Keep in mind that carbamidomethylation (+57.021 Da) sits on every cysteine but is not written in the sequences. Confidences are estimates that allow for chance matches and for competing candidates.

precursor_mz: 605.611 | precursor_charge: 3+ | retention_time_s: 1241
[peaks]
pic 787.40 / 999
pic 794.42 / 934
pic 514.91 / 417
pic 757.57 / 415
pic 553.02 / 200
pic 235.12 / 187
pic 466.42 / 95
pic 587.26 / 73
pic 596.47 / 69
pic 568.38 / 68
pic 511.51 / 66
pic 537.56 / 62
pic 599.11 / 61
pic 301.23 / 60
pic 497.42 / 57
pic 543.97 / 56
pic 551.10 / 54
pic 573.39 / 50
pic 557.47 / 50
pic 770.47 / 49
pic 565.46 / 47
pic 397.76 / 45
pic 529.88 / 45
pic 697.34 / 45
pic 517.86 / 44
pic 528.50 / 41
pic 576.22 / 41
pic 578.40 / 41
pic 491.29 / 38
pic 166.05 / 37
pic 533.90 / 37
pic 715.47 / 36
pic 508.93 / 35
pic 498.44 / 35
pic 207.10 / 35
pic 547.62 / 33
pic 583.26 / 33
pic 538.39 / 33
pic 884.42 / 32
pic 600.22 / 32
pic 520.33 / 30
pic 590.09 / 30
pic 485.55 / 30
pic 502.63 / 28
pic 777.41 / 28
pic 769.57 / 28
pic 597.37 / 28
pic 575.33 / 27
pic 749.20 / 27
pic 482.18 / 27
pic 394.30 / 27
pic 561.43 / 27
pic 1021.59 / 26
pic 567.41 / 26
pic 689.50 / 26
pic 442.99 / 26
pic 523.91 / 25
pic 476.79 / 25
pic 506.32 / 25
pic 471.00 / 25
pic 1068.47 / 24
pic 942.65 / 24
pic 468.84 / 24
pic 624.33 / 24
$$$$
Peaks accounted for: 394.30 (b7 2+) | 466.42 (y7 2+) | 514.91 (y8 2+) | 568.38 (y4) | 624.33 (b11 2+) | 697.34 (y5) | 787.40 (b7) | 794.42 (y6) | 884.42 (b8) | 1021.59 (b9)
Assignment: SYRGHADPHPETYER
Chance of being right: 90%
Modifications: none
Formula: C78H111N25O26
Theoretical neutral mass: 1813.8132 Da
Intensity explained: 49%
Bonds covered: 5 of 14
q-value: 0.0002
Precursor neutral mass: 1813.811 Da

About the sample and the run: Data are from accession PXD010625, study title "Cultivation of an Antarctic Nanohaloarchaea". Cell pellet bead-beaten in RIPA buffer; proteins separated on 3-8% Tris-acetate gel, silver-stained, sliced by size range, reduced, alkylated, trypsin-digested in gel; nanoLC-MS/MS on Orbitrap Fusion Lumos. Sample conditions: run type: fraction series; organism: Candidatus Nanohaloarchaeum antarcticus with Halorubrum lacusprofundi (enrichment co-culture); material: cells (whole cell protein extract); extract: SDS-PAGE gel slice, in-gel trypsin digest; fraction: gel slice 95-175 kDa. The sample was digested using trypsin. Acquisition was done on Orbitrap Fusion Lumos. Expect fragment mass errors of up to 0.5 m/z.